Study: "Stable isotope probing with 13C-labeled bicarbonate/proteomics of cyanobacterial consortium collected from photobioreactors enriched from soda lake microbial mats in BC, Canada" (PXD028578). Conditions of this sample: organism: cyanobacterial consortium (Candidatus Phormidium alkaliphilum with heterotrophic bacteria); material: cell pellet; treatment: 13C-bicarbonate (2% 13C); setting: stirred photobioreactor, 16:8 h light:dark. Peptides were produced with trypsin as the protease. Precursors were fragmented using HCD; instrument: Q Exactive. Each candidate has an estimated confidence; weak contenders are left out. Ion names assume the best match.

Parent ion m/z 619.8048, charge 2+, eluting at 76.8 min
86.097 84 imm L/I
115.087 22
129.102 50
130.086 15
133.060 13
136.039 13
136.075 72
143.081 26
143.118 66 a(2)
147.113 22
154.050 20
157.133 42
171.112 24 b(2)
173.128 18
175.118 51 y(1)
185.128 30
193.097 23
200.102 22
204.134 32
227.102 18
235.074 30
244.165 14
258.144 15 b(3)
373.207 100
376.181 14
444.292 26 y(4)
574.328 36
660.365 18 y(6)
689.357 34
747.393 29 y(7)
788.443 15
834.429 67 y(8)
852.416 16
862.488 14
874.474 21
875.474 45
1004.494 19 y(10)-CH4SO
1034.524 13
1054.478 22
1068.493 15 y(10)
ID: AVSM[+15.9949]SSTDGLVR
Confidence: confident
PTMs: oxidation on M4 | Share of listed intensity explained: 34% | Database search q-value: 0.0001 | Precursor neutral mass: 1237.595 Da